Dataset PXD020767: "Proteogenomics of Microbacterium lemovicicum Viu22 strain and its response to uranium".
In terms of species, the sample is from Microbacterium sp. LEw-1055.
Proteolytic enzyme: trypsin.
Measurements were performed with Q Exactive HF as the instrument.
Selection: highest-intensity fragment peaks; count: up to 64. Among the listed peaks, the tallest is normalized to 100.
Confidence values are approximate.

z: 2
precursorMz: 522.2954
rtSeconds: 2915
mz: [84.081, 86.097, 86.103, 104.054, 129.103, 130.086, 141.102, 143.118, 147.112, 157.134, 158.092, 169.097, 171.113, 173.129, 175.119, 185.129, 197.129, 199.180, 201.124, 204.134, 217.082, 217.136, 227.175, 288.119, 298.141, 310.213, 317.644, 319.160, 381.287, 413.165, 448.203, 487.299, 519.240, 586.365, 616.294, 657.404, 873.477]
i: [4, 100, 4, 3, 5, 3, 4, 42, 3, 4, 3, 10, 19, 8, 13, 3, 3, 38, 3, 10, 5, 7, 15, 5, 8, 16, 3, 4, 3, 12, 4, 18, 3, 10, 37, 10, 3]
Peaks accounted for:
- 147.112: y1 +K
- 204.134: y2 +G
- 319.160: y3 +D
- 448.203: y4 +E
- 519.240: y5 +A
- 616.294: y6 +P
- 227.175: b2 +LL
- 129.103: y1-H2O
- 130.086: y1-NH3
- 310.213: b3-H2O
- 199.180: a2
- 141.102: PA-CO internal
- 169.097: PA internal
- 173.129: TV-CO internal
- 197.129: VP internal
- 201.124: TV internal
- 298.141: PAE internal
- 413.165: PAED internal
- 84.081: imm K-NH3
- 86.097: imm L/I
Leading candidate: LLTVPAEDGK at M+1 0.90
Modified residues: none
Molecular formula: C46H79N11O16
Theoretical neutral mass: 1041.5706 Da
Intensity explained: 66%
Precursor neutral mass: 1042.576 Da (M+1 peak)
Stretches of unproven order: T3-V4
Likely co-fragmented peptide: AVTDAVGIAAR (2+, m/z 522.30): b2 171.113, y1 175.119, y5 487.299, y6 586.365, y7 657.404, y9 873.477